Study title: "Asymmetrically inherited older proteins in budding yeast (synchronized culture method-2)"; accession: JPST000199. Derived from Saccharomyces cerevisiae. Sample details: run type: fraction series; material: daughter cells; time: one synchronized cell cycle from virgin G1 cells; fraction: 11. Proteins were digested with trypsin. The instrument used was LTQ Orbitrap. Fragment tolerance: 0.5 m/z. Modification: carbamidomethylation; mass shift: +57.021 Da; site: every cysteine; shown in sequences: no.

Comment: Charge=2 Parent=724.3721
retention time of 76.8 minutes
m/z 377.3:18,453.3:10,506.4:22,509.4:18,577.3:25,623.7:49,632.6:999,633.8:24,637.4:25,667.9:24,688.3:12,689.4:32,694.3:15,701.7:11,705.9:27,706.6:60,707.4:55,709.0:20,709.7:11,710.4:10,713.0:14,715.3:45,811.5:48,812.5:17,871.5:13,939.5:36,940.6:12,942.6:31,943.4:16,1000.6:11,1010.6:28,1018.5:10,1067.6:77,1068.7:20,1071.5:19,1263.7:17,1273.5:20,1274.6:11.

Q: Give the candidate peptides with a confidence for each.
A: IAPVGAQSFAEAMR (near certain)

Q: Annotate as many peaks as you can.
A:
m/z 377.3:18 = y3,453.3:10 = ?,506.4:22 = y4,509.4:18 = b6,577.3:25 = y5,623.7:49 = ?,632.6:999 = y12++,633.8:24 = ?,637.4:25 = b7,667.9:24 = y13++,688.3:12 = ?,689.4:32 = ?,694.3:15 = ?,701.7:11 = ?,705.9:27 = ?,706.6:60 = ?,707.4:55 = ?,709.0:20 = ?,709.7:11 = ?,710.4:10 = ?,713.0:14 = ?,715.3:45 = ?,811.5:48 = y7,812.5:17 = y7 13C,871.5:13 = b9,939.5:36 = y8,940.6:12 = y8 13C,942.6:31 = b10,943.4:16 = b10 13C,1000.6:11 = ?,1010.6:28 = y9,1018.5:10 = ?,1067.6:77 = y10,1068.7:20 = y10 13C,1071.5:19 = ?,1263.7:17 = ?,1273.5:20 = ?,1274.6:11 = ?.